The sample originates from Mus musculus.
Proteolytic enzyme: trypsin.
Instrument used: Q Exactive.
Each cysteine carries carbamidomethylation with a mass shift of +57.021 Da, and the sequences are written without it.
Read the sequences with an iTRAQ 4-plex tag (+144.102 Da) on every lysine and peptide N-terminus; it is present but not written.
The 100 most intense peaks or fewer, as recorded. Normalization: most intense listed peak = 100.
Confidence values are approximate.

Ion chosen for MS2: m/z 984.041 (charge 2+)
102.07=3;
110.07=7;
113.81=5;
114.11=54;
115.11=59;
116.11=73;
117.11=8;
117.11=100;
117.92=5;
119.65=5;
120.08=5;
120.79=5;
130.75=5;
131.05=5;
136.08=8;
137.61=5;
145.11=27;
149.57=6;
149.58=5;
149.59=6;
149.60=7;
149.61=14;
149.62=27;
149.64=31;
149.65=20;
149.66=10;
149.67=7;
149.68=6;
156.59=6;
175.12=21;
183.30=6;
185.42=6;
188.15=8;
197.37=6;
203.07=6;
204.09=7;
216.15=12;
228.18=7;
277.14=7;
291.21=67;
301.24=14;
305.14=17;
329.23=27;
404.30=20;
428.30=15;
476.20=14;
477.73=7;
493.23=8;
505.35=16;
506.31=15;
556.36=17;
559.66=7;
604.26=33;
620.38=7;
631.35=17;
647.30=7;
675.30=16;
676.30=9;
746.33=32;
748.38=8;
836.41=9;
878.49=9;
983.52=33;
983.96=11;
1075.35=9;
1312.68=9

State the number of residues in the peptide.
Its length is 16 residues.

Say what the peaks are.
291.21 = y(1)+ +K | 506.31 = y(3)+ +SQ | 216.15 = b(1)+ +A | 329.23 = b(2)+ +I | 428.30 = b(3)+ +V | 556.36 = b(4)+ +Q | 188.15 = a(1)+ | 301.24 = a(2)+ | 120.08 = imm F | 145.11 = intact tag | 114.11 = tag reporter | 115.11 = tag reporter | 116.11 = tag reporter | 117.11 = tag reporter | 117.11 = tag reporter

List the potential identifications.
* AIVQVFEGTSGIDSQK - 99%

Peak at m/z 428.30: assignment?
m/z 428.30 is labelled b(3)+, which refers to the first 3 residues (AIV), charge 1+.

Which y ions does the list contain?
y1 and y3.

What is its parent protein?
V-type proton ATPase subunit B, kidney isoform (Atp6v1b1, Q91YH6), residues 88 to 103.

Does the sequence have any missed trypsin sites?
Count: 0.